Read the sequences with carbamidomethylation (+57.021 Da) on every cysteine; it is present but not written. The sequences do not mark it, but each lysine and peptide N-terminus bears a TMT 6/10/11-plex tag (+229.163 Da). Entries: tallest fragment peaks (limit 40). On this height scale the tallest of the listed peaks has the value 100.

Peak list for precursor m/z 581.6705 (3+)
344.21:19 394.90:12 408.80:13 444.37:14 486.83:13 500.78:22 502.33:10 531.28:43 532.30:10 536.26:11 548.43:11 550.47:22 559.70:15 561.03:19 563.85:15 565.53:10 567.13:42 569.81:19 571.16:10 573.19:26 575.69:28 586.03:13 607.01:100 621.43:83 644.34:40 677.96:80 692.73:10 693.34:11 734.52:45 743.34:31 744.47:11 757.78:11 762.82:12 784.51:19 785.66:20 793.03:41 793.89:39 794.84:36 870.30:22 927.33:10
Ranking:
  EGDREAIVAALLTR - 99%
Modified residues: only the fixed ones
Formula: C72[13C]4H132N21[15N]O24
Precursor mass error: +0.4 ppm
Matched intensity: 64%
Backbone bonds with an ion: 11 of 13
Species: Homo sapiens
Neutral mass: 1741.990 Da
Annotation:
344.21 19 b4++
394.90 12 n/a
408.80 13 b5++
444.37 14 b6++
486.83 13 n/a
500.78 22 b7++
502.33 10 y4
531.28 43 b3
532.30 10 b3 iso1
536.26 11 n/a
548.43 11 n/a
550.47 22 b8++
559.70 15 n/a
561.03 19 n/a
563.85 15 n/a
565.53 10 n/a
567.13 42 n/a
569.81 19 n/a
571.16 10 n/a
573.19 26 y5
575.69 28 parent-H2O+++
586.03 13 b9++
607.01 100 y11++
621.43 83 b10++
644.34 40 y6
677.96 80 b11++
692.73 10 n/a
693.34 11 y13++
734.52 45 b12++
743.34 31 y7
744.47 11 y7 iso1
757.78 11 n/a
762.82 12 n/a
784.51 19 n/a
785.66 20 n/a
793.03 41 n/a
793.89 39 n/a
794.84 36 n/a
870.30 22 b6-NH3
927.33 10 y9

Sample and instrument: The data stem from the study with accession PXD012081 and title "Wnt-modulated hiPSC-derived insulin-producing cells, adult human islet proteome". Biological source: Homo sapiens. Experimental condition: run type: fraction series; material: hiPSC-derived pancreatic endocrine cells and adult pancreatic islets (mixed in TMT pool); extract: basic pH reversed-phase peptide fraction. Proteolysis: trypsin. The fragmentation method was CID, and the measurements were made on Orbitrap Fusion. Fragment masses are of low resolution, good to about 0.5 m/z.